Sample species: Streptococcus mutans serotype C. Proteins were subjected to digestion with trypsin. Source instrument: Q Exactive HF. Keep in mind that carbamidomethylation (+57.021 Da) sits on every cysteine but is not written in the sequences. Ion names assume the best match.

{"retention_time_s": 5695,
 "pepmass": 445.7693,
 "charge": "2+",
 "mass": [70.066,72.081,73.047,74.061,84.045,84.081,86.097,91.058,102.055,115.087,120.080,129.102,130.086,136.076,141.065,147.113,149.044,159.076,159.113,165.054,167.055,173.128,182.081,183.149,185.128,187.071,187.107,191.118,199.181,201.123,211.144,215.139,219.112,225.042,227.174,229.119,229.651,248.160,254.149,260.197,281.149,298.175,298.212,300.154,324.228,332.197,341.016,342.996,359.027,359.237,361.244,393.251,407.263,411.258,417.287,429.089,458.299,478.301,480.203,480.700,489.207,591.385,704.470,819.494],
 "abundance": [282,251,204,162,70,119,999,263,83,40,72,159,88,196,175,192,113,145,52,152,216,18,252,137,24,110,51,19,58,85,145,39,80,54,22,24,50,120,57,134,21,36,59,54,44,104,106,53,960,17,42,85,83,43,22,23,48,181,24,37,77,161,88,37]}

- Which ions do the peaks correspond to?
  147.113: y1+ +K
260.197: y2+ +L
407.263: y3+ +F
478.301: y4+ +A
591.385: y5+ +L
704.470: y6+ +L
819.494: y7+ +D
187.071: b2+ +AD
300.154: b3+ +L
129.102: y1-H2O+
130.086: y1-NH3+
159.076: a2+
298.212: int(LLA)
332.197: int(LAF)
84.081: Imm-K-NH3
86.097: Imm-L/I
120.080: Imm-F

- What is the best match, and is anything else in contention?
  #1 ADLLAFLK [99%]